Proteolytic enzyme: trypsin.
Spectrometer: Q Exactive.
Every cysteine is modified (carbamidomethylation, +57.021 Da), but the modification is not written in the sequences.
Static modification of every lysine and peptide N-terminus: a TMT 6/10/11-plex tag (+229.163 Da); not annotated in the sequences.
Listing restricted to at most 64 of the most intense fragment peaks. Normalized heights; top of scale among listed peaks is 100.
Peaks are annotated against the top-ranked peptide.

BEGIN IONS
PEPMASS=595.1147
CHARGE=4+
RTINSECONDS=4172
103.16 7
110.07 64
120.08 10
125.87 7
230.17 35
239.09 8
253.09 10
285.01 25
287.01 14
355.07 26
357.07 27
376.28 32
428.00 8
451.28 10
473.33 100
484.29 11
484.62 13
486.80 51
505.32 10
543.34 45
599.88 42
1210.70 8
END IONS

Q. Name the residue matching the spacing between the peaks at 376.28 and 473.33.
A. Measured gap 97.05 versus residue mass 97.05: a match to proline (P).

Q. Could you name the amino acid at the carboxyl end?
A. The residue is lysine (K).

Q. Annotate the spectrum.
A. 376.28: y(1) +K | 473.33: y(2) +P | 451.28: b(4)^2+ | 486.80: b(5)^2+ +A | 543.34: b(6)^2+ +L | 599.88: b(7)^2+ +L | 484.29: b(9)^3+ +HD | 253.09: internal-HD | 110.07: H immonium | 230.17: intact tag | 484.62: b(9)^3+ M+1

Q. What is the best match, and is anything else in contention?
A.
* EKGQALLHDLILDPK: 99%

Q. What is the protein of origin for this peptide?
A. Protein leg1a (leg1a, A5PF61), residues 333 to 347.